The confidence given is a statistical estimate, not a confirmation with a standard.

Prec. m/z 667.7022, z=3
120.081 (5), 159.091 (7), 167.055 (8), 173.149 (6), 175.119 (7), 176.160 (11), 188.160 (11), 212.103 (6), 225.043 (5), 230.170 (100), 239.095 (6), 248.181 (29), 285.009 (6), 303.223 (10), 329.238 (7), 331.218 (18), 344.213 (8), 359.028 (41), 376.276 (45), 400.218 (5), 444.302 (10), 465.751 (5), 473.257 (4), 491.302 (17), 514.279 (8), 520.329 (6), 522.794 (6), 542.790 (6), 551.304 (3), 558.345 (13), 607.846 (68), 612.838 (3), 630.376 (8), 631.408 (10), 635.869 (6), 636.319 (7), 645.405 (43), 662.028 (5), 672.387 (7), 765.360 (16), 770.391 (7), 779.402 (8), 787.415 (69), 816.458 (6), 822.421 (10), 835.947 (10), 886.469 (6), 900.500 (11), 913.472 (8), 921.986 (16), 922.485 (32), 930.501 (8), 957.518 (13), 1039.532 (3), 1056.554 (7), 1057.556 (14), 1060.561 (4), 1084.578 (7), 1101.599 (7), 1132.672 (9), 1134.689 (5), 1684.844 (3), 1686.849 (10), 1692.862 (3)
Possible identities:
* (tmt)-TLNNDLGPNWRDK(tmt)	confident, 99%
Calculated monoisotopic mass: 2000.0845 Da | Precursor mass error: +0.1 ppm | Intensity explained: 56% | Cleavages seen: 9 of 12 | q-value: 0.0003 | Neutral mass: 2000.085 Da | Residues whose order the peaks leave open: P8-R11
Interpreted peaks:
120.081 5 unassigned
159.091 7 imm. W
167.055 8 unassigned
173.149 6 unassigned
175.119 7 unassigned
176.160 11 unassigned
188.160 11 unassigned
212.103 6 internal PN
225.043 5 unassigned
230.170 100 cleaved tag
239.095 6 unassigned
248.181 29 unassigned
285.009 6 unassigned
303.223 10 a1
329.238 7 unassigned
331.218 18 b1
344.213 8 unassigned
359.028 41 unassigned
376.276 45 y1
400.218 5 unassigned
444.302 10 b2
465.751 5 y5-17(2+)
473.257 4 unassigned
491.302 17 y2
514.279 8 y6-17(2+)
520.329 6 unassigned
522.794 6 y6(2+)
542.790 6 y7-17(2+)
551.304 3 y7(2+)
558.345 13 b3
607.846 68 y8(2+)
612.838 3 unassigned
630.376 8 y3-17
631.408 10 unassigned
635.869 6 unassigned
636.319 7 unassigned
645.405 43 unassigned
662.028 5 parent-17(3+)
672.387 7 b4
765.360 16 unassigned
770.391 7 b5-17
779.402 8 y11(2+)
787.415 69 b5
816.458 6 y4-17
822.421 10 unassigned
835.947 10 y12(2+)
886.469 6 unassigned
900.500 11 b6
913.472 8 unassigned
921.986 16 unassigned
922.485 32 unassigned
930.501 8 y5-17
957.518 13 b7
1039.532 3 unassigned
1056.554 7 unassigned
1057.556 14 unassigned
1060.561 4 unassigned
1084.578 7 y7-17
1101.599 7 y7
1132.672 9 unassigned
1134.689 5 unassigned
1684.844 3 unassigned
1686.849 10 unassigned
1692.862 3 unassigned

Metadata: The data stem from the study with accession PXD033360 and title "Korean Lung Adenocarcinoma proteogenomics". The biological source of the sample is Homo sapiens. Experimental condition: material: lung tissue; clinical group: never-smoker lung adenocarcinoma without EGFR or ALK alteration; extract: tryptic peptides, high-pH reversed-phase fraction, global proteome; fraction: 23. Enzyme: trypsin. The mass spectrometer used was Q Exactive, with HCD as the fragmentation method.